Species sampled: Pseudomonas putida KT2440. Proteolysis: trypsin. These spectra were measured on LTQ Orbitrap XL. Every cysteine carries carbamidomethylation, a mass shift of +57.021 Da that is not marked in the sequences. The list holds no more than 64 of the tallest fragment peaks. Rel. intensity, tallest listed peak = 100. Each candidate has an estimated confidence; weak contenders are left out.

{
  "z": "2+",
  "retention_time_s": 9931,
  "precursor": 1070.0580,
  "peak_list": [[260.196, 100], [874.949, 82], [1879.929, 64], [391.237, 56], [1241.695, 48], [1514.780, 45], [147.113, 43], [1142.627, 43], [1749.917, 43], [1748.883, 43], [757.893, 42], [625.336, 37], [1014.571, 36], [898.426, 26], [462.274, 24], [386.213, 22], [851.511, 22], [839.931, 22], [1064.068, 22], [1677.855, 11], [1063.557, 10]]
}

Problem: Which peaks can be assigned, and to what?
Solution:
y1: 147.11
y2: 260.20
y3: 391.24
y4: 462.27
y5: 625.34
y8: 898.43
b4: 386.21
b9: 851.51
b10: 1014.57
b11: 1142.63
b12: 1241.70
b15: 1514.78
b15^2+: 757.89
b16: 1677.86
b17: 1748.88
b17^2+: 874.95
b18: 1879.93

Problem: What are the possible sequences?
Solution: AASRLPLAAYQVSGEYAMIK - 90%

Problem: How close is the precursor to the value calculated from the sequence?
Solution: The mass error is -8.4 ppm, as the calculated m/z is 1070.0670.

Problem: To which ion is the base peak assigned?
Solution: m/z 260.196: y2, the last 2 residues (IK), charge 1+.

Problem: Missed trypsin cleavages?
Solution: The enzyme failed to cut after R4, giving a count of 1.